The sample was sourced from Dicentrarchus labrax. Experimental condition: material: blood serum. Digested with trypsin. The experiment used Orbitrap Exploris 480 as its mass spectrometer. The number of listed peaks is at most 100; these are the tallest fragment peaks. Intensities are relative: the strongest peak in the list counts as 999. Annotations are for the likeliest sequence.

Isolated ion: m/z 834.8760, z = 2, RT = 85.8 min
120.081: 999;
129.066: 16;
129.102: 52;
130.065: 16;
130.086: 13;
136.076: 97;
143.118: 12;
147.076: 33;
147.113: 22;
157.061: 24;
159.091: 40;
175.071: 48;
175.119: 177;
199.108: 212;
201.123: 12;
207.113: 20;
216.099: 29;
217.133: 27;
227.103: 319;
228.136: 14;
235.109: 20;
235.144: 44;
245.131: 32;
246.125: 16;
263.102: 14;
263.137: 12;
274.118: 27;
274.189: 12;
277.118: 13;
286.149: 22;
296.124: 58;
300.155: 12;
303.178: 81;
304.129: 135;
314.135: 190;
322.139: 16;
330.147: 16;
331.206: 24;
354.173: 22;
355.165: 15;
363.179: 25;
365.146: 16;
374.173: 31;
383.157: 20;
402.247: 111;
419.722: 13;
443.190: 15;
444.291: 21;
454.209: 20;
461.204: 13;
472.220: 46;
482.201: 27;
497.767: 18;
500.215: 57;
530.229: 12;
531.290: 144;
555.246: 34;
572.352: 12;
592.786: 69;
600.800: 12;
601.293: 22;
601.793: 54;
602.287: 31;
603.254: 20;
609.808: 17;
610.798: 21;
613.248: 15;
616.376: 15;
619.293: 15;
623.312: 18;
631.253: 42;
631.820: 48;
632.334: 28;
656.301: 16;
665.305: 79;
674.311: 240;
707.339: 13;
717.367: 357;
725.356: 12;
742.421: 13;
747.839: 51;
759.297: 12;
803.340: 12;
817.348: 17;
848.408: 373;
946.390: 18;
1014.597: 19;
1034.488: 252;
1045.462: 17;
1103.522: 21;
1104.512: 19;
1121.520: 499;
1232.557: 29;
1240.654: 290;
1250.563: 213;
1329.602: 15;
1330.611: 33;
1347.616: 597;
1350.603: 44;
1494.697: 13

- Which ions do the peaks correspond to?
  immonium F 120.081
a2 147.076
b2-H2O 157.061
immonium W 159.091
b2 175.071
y1 175.119
int PE-CO 199.108
int SF-CO 207.113
int FP-CO 217.133
int PE 227.103
int VQ 228.136
int SF 235.109
int FP 245.131
int SW-CO 246.125
int SW 274.118
y2-NH3 286.149
int PES-H2O 296.124
y2 303.178
b3-H2O 304.129
int PES 314.135
b3 322.139
int FPE 374.173
y3 402.247
int SFPE 461.204
int PESW 500.215
b5-H2O 530.229
y4 531.290
int PESWM 631.253
y10-H2O++ 665.305
y10++ 674.311
y5 717.367
y11++ 747.839
b7-H2O 803.340
y6 848.408
y7 1034.488
y8 1121.520
y9-H2O 1232.557
y9 1250.563
y10-H2O 1329.602
y10 1347.616

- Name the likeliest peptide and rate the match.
  1. SSFPESWMWEVQR - confident, 99%

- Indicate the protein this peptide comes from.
  Complement component 5 (A0A8P4K0Z8), residues 806 to 818 (other genes whose proteins hold it: 2).

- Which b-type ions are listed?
  b2 and b3.